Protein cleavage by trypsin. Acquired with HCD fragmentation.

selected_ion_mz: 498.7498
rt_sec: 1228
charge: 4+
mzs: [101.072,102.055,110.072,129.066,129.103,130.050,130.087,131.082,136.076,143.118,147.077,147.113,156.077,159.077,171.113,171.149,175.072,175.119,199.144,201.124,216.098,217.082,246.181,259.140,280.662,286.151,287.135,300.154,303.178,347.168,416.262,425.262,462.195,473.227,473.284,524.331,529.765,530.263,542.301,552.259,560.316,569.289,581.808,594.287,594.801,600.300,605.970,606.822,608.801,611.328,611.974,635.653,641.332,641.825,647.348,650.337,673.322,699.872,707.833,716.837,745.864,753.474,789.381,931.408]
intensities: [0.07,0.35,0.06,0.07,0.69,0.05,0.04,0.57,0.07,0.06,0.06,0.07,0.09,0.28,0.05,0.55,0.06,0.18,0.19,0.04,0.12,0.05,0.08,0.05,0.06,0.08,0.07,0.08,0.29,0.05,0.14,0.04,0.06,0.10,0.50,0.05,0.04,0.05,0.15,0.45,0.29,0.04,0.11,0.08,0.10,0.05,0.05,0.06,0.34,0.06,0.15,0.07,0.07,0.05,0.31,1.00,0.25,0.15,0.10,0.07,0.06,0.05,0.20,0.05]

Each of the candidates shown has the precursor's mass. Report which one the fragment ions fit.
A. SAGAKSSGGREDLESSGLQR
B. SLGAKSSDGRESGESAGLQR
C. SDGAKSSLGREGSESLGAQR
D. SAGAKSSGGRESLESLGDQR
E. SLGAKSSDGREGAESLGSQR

A - SAGAKSSGGREDLESSGLQR.

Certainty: 99%
Annotated peaks: 101.07 -> immonium Q, 102.06 -> immonium E, 129.07 -> internal AG, 131.08 -> a2, 143.12 -> internal GL-28, 147.08 -> internal SS-28, 159.08 -> b2, 171.11 -> internal GL, 175.07 -> internal SS, 175.12 -> y1, 216.10 -> b3, 217.08 -> internal ES, 259.14 -> a4, 280.66 -> y5^2, 286.15 -> y2-17, 287.14 -> b4, 303.18 -> y2, 416.26 -> y3, 473.28 -> y4, 542.30 -> y5-18, 552.26 -> b12^2, 560.32 -> y5, 569.29 -> y16^3, 608.80 -> b13^2, 611.97 -> y18^3, 635.65 -> y19^3, 647.35 -> y6, 673.32 -> b14^2, 707.83 -> b15-18^2, 716.84 -> b15^2, 745.86 -> y14^2, 789.38 -> y15^2